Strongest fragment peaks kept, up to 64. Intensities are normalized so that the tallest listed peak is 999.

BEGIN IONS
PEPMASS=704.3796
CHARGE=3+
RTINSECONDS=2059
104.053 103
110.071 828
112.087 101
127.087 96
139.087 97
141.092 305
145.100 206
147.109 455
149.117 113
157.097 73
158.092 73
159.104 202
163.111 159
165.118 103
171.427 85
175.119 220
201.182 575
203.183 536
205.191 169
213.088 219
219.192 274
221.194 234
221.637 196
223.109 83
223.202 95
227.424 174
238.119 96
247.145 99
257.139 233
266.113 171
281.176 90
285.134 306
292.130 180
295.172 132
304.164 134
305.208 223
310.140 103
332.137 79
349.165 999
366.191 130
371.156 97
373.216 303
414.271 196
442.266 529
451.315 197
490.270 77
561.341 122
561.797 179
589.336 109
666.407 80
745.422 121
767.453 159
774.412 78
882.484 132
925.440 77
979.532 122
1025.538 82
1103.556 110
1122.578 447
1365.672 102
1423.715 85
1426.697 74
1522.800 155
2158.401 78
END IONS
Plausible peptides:
1. (itraq8)-HFVGMLPEK(itraq8)DC(pam)R (probable, 90%)
Formula: C79[13C]14H151N25[15N]2O24S2
Error: -5.1 ppm
Bonds covered: 8 of 11
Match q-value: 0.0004
Order not shown by the fragments: M5-L6, E8-D10
Fragment annotation:
104.05: imm. M
110.07: imm. H
112.09: imm. R-NH3
158.09: y1-NH3+
175.12: y1+
221.64: b1++
295.17: b2++
304.16: internal FVG
332.14: y2-NH3+
349.17: y2+
373.22: b4++
414.27: a1+
442.27: b1+
561.34: a2+
561.80: y6++
589.34: b2+
745.42: b4+
1025.54: y5+
1122.58: y6+
1423.72: y9+
1522.80: y10+

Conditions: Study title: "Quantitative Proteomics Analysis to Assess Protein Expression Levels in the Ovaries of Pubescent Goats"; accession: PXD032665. Species: Capra hircus. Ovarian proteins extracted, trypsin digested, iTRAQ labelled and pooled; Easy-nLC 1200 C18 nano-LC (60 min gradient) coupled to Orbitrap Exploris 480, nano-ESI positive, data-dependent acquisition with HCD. Experimental condition: strain: Anhui white goat; material: ovary; itraq mix: prepubertal and pubertal ovaries. Protease: trypsin.